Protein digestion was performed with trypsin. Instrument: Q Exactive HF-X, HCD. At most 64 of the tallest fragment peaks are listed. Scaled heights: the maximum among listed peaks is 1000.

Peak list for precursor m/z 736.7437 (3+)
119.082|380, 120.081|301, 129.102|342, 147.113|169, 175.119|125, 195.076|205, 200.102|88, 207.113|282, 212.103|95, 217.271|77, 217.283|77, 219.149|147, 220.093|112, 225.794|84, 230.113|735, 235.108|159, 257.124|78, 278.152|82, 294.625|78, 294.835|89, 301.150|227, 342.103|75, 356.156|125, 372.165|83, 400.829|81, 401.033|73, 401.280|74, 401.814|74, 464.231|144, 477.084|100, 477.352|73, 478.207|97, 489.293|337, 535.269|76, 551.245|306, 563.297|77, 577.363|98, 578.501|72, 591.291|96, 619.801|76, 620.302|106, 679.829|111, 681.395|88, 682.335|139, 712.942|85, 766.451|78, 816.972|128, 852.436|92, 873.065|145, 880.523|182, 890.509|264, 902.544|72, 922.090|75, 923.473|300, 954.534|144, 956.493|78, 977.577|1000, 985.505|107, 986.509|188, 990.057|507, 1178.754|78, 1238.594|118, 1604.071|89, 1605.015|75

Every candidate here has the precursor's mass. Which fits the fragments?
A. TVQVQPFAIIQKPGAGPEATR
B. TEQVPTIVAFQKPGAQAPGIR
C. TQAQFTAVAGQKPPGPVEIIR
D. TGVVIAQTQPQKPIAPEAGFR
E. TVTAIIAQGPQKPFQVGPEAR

(C)

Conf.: 0.99
Peak identities: 175.119 y1; 880.523 y8; 977.577 y9; 489.293 y9 2+; 681.395 y13 2+; 766.451 y15 2+; 816.972 y16 2+; 890.509 y17 2+; 954.534 y18 2+; 990.057 y19 2+; 230.113 b2; 301.150 b3; 212.103 b2-H2O; 200.102 int(QA); 257.124 int(AGQ); 120.081 Imm-F